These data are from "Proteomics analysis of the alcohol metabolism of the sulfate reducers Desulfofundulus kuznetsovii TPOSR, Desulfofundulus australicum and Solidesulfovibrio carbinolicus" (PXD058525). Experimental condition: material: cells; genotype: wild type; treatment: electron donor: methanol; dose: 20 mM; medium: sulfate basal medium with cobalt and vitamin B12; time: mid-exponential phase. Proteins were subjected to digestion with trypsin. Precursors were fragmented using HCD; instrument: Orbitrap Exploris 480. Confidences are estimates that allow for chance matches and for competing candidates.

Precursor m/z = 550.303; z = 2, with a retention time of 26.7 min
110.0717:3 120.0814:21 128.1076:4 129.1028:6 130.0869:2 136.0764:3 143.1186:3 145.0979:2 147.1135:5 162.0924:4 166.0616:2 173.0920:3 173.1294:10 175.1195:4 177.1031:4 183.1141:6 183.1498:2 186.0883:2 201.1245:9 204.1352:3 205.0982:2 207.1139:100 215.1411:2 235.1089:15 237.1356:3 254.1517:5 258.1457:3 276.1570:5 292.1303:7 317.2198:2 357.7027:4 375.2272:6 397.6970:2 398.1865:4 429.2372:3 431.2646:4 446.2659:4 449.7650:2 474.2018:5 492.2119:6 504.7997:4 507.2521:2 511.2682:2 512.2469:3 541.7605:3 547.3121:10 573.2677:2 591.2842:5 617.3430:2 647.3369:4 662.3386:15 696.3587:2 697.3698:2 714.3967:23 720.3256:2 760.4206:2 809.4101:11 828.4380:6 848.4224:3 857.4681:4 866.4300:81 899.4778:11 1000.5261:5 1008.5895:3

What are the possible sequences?
  VTANPWNLGK (firm)

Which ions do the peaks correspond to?
129.1028 (y1-H2O), 130.0869 (y1-NH3), 147.1135 (y1), 173.1294 (a2), 183.1141 (b2-H2O), 201.1245 (b2), 204.1352 (y2), 254.1517 (b3-H2O), 317.2198 (y3), 357.7027 (y6 2+), 398.1865 (internal NPW), 431.2646 (y4), 511.2682 (internal PWNL), 617.3430 (y5), 697.3698 (y6-NH3), 714.3967 (y6), 828.4380 (y7), 899.4778 (y8), 1000.5261 (y9)